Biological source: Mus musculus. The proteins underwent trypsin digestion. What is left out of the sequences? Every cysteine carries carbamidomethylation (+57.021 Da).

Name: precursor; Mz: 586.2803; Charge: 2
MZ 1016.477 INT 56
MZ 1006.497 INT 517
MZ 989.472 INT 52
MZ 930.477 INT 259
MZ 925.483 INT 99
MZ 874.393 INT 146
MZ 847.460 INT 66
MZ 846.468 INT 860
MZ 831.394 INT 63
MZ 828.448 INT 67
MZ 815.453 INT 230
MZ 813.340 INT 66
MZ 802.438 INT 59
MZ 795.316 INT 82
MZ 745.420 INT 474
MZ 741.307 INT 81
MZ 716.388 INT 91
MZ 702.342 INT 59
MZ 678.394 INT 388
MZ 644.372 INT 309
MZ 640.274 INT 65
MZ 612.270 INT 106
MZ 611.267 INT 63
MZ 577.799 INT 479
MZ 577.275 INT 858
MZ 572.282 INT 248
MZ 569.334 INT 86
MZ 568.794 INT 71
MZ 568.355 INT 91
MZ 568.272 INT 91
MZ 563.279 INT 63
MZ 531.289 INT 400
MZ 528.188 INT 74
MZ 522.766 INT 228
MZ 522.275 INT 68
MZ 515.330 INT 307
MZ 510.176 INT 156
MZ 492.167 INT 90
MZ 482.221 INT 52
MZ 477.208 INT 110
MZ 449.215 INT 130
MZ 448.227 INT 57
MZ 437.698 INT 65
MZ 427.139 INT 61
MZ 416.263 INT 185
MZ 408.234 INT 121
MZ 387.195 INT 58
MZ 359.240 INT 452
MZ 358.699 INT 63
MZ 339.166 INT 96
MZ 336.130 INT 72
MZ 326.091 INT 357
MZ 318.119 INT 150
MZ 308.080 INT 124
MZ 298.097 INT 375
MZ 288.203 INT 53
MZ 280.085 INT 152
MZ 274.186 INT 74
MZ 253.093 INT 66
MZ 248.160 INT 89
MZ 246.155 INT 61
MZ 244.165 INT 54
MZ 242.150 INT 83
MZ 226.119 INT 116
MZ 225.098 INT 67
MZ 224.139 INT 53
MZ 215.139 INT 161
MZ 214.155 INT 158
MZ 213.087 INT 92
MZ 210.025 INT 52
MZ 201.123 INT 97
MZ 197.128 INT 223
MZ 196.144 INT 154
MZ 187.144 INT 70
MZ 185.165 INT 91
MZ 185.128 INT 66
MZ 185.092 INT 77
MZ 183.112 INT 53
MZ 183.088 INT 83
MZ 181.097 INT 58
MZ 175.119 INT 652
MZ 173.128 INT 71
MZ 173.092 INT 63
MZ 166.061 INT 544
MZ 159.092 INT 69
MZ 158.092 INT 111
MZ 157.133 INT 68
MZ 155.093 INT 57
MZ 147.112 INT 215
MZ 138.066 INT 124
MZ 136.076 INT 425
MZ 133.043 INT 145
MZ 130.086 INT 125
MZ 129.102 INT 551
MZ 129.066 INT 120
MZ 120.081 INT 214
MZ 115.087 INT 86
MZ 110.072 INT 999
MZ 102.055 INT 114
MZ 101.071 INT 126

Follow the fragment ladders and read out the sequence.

A neutral mass of 1170.546 Da follows from the precursor at m/z 586.2803 with charge 2+.

We read the y series from the C-terminus, starting from water plus a proton (19.018):
y1 175.119: +156.101 = R
y2 288.203: +113.084 = L/I
y3 359.240: +71.037 = A
y5 531.289: +172.049 = a gap consistent with D + G
y6 644.372: +113.083 = L/I
y7 745.420: +101.048 = T
y8 846.468: +101.048 = T
y9 1006.497: +160.029 = C(+57.02)
Step from the final y ion to the whole peptide (MH+): 165.06 = H with the terminal +27.99

b series, read from the N-terminus, beginning at a proton (1.007):
b1 166.061: +165.054 = H with the terminal +27.99
b2 326.091: +160.030 = C(+57.02)
b3 427.139: +101.048 = T
b4 528.188: +101.049 = T

Partial sequence: [+27.9949]-HCTTL[172.049 Da]ALR. I and L are not distinguished.

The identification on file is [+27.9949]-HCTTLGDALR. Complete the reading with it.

172.049 Da is GD, whose residues add up to 172.048.
The peptide's calculated mass is 1170.545 Da.

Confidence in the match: 90%
Fragment annotation:
110.072 → imm. H
133.043 → imm. C(cam)
138.066 → a1
157.133 → internal AL-CO
158.092 → y1-NH3
166.061 → b1
175.119 → y1
185.128 → internal AL
187.144 → internal TL-CO
197.128 → internal TL-H2O
215.139 → internal TL
288.203 → y2
298.097 → a2
308.080 → b2-H2O
326.091 → b2
359.240 → y3
427.139 → b3
510.176 → b4-H2O
528.188 → b4
531.289 → y5
577.275 → precursor-H2O^2
644.372 → y6
745.420 → y7
795.316 → b7-H2O
846.468 → y8
989.472 → y9-NH3
1006.497 → y9